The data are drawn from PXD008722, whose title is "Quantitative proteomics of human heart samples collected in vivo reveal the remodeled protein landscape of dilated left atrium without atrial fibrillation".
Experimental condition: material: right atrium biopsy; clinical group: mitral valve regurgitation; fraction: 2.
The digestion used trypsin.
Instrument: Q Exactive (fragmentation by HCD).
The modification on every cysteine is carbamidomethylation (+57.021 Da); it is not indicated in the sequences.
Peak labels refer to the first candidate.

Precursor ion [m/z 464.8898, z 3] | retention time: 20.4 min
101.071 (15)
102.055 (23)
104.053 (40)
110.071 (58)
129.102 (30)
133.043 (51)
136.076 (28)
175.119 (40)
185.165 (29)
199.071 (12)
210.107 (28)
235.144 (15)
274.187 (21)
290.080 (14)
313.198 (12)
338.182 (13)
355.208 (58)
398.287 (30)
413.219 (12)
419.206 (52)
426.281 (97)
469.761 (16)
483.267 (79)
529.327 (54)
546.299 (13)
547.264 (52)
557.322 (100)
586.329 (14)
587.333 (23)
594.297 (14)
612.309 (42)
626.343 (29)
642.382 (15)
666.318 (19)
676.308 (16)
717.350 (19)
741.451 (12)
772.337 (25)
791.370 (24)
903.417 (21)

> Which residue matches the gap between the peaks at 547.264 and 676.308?
Delta = 129.044; match: glutamate (E) (residue mass 129.043).

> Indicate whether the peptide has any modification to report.
Yes, the peptide has oxidation on M11.

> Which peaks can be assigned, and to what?
175.119 = y1, 419.206 = y3, 210.107 = y3^2+, 547.264 = y5, 676.308 = y6, 313.198 = b3, 426.281 = b4, 557.322 = b5, 717.350 = b6, 903.417 = b8, 355.208 = y3-64, 483.267 = y5-64, 612.309 = y6-64, 772.337 = y7-64, 398.287 = a4, 529.327 = a5, 102.055 = imm. E, 104.053 = imm. M, 133.043 = imm. C(cam)

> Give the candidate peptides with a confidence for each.
RVGLMCEGAPM(ox)R (confidence 99%)

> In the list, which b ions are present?
b3, b4, b5, b6 and b8.

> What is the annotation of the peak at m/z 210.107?
m/z: 210.107 | Ion: y3^2+ | Description: the last 3 residues (PMR), charge 2+

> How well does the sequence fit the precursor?
The expected m/z is 464.8897, making the error +0.3 ppm.

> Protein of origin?
Aminomethyltransferase, mitochondrial (AMT, P48728), residues 320 to 331.